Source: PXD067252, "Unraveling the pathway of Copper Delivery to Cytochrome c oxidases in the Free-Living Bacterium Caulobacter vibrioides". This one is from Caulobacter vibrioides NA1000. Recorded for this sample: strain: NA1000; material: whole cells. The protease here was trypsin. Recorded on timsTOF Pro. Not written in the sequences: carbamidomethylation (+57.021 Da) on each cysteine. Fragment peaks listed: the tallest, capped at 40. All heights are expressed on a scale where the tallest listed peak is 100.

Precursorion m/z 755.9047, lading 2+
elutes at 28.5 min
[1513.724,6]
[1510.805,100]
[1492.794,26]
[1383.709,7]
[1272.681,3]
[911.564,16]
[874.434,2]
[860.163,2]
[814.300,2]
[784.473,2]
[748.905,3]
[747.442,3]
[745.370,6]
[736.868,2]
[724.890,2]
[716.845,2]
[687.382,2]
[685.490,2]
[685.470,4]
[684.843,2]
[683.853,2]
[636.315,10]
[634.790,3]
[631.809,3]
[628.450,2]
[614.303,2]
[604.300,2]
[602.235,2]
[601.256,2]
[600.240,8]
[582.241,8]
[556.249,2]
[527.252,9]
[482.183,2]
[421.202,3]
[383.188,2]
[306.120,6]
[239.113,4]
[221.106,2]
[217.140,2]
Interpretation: HTEMTPEGVLLRK 90%
Calculated monoisotopic mass: 1509.7973 Da | Intensity explained: 56% | From protein: DNA-directed RNA polymerase subunit beta' (rpoC, Q9AAU1) | Precursor neutral mass: 1509.795 Da | Stretches of unproven order: E3-T5, P6-E7, V9-K13
Ions assigned: 221.11 = b2-H2O | 239.11 = b2 | 582.24 = b5-H2O | 600.24 = b5 | 628.45 = y5 | 685.47 = y6 | 687.38 = y12^2 | 911.56 = y8 | 1272.68 = y11 | 1510.81 = precursor